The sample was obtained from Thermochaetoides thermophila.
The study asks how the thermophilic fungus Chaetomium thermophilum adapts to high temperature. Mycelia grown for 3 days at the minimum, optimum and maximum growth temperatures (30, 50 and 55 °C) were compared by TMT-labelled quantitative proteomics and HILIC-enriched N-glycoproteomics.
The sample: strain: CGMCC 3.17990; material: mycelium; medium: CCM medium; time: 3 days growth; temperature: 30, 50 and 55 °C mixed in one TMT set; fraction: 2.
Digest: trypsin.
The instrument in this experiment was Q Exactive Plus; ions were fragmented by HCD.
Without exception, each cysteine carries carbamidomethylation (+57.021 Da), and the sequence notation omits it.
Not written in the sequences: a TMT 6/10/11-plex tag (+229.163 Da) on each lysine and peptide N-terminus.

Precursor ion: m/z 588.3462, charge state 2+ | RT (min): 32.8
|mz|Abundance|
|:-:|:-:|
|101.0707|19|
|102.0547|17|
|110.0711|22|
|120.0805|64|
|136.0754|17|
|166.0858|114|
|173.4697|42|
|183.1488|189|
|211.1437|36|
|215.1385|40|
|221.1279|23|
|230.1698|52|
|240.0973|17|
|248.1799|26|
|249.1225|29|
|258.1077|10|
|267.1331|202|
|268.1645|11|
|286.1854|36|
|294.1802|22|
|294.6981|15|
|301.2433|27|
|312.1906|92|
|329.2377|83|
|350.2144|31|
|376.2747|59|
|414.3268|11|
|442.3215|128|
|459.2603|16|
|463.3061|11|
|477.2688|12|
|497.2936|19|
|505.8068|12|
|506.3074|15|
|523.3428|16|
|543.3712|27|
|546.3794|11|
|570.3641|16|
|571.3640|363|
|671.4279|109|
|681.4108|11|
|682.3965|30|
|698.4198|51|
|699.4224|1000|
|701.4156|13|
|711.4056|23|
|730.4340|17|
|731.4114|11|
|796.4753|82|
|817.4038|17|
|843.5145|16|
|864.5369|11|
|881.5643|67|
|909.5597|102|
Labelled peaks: 166.0858 (y1), 267.1331 (y2), 477.2688 (y4), 329.2377 (b1), 442.3215 (b2), 571.3640 (b3), 699.4224 (b4), 796.4753 (b5), 909.5597 (b6), 249.1225 (y2-H2O), 459.2603 (y4-H2O), 681.4108 (b4-H2O), 682.3965 (b4-NH3), 301.2433 (a1), 414.3268 (a2), 543.3712 (a3), 671.4279 (a4), 881.5643 (a6), 183.1488 (int(PI-CO)), 211.1437 (int(PI)), 215.1385 (int(IT)), 240.0973 (int(EQ-H2O)), 258.1077 (int(EQ)), 294.1802 (int(PIT-H2O)), 312.1906 (int(PIT)), 101.0707 (immonium Q), 102.0547 (immonium E), 120.0805 (immonium F), 230.1698 (tag ion)
Matches:
- VLEQPITF (0.99)
PTMs: only the fixed ones | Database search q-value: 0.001 | From protein: alpha-glucosidase (CTHT_0031850, G0S4V9) | Protein's organism: Chaetomium thermophilum | Observed mass: 1174.678 Da | Termini: one end was not made by the enzyme | Order not fixed by the main ion series: none